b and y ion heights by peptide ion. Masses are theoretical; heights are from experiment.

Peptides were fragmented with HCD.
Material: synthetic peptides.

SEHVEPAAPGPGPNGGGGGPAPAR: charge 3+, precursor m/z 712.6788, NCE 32
172.108; 1 y3 2+,
175.119; 8 y1,
217.082; 2 b2,
256.153; 3 y5 2+,
340.156; 3 b6 2+,
343.209; 16 y3,
354.141; 32 b3,
411.193; 7 b8 2+,
414.246; 2 y4,
453.209; 25 b4,
488.230; 2 b10 2+,
504.254; 32 y12 2+,
511.299; 12 y5,
532.765; 12 y13 2+,
565.267; 4 b12 2+,
568.320; 7 y6,
581.292; 88 y14 2+,
582.252; 45 b5,
609.802; 15 y15 2+,
625.342; 10 y7,
658.329; 100 y16 2+,
682.363; 17 y8,
693.847; 6 y17 2+,
739.385; 23 y9,
750.342; 12 b7,
796.406; 40 y10,
821.379; 71 b8,
910.449; 14 y11,
975.453; 26 b10,
1007.502; 30 y12,
1064.523; 23 y13,
1129.527; 12 b12,
1161.576; 10 y14,
1218.597; 10 y15,
1315.650; 3 y16

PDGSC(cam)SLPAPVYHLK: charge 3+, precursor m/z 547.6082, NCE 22
147.113; 2 y1,
199.132; 1 y3 2+,
213.087; 1 b2,
260.197; 1 y2,
270.108; 1 b3,
357.140; 2 b4,
378.724; 54 y6 2+,
397.256; 1 y3,
462.769; 100 y8 2+,
517.171; 4 b5,
519.311; 2 y9 2+,
560.319; 4 y4,
604.203; 42 b6,
659.388; 3 y5,
691.314; 2 b13 2+,
714.869; 3 y13 2+,
717.287; 45 b7,
747.856; 1 b14 2+,
756.440; 71 y6,
772.382; 2 y14 2+,
827.477; 10 y7,
885.377; 13 b9,
924.530; 90 y8

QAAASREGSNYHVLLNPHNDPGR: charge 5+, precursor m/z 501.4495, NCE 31
136.074; 17 imm Y,
175.119; 7 y1,
200.103; 28 b2,
271.140; 3 b3,
329.193; 100 y3,
348.165; 6 y6 2+,
396.691; 21 y7 2+,
444.220; 5 y4,
453.712; 4 y8 2+,
456.909; 11 y12 3+,
495.580; 2 b14 3+,
510.254; 6 y9 2+,
511.264; 3 y13 3+,
558.263; 31 y5,
566.797; 14 y10 2+,
597.296; 3 y16 3+,
616.331; 13 y11 2+,
640.310; 2 y17 3+,
684.860; 7 y12 2+,
695.322; 6 y6,
721.354; 5 y19 3+,
742.866; 3 b14 2+,
745.033; 2 y20 3+,
792.375; 12 y7,
792.391; 12 y22 3+,
906.418; 3 y8

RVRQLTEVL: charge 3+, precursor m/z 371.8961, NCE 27
132.102; 20 y1,
231.170; 1 y2,
270.672; 1 b4 2+,
327.214; 1 b5 2+,
377.738; 6 b6 2+,
442.259; 100 b7 2+,
491.793; 22 b8 2+,
540.336; 1 b4,
883.511; 2 b7

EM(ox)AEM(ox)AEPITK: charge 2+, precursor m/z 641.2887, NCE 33
147.113; 18 y1,
248.160; 43 y2,
277.085; 25 b2,
348.122; 25 b3,
361.245; 4 y3,
403.210; 3 y7 2+,
458.297; 100 y4,
467.731; 2 y8 2+,
477.165; 5 b4,
503.250; 5 y9 2+,
576.767; 3 y10 2+,
587.340; 13 y5,
658.377; 33 y6,
805.412; 27 y7,
934.455; 12 y8,
1005.492; 25 y9

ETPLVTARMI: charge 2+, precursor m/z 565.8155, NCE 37
132.102; 3 y1,
231.098; 4 b2,
263.142; 2 y2,
419.243; 4 y3,
450.770; 3 y8 2+,
490.281; 12 y4,
591.328; 73 y5,
690.397; 100 y6,
803.481; 50 y7,
900.534; 38 y8

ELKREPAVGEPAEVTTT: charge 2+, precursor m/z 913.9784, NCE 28
120.066; 2 y1,
221.113; 14 y2,
243.134; 2 b2,
322.161; 9 y3,
421.229; 3 y4,
527.330; 7 b4,
550.272; 3 y5,
555.301; 11 b10 2+,
603.828; 7 b11 2+,
639.346; 20 b12 2+,
656.373; 15 b5,
703.867; 100 b13 2+,
718.362; 38 y7,
753.402; 79 b14 2+,
792.915; 5 y15 2+,
803.925; 40 b15 2+,
824.462; 12 b7,
849.457; 3 y16 2+,
854.449; 27 b16 2+,
904.426; 5 y9,
923.531; 38 b8,
980.552; 10 b9,
1003.494; 2 y10,
1109.595; 88 b10,
1171.584; 6 y12,
1206.648; 3 b11,
1277.685; 11 b12,
1406.727; 22 b13,
1456.728; 2 y14,
1505.796; 16 b14,
1606.844; 4 b15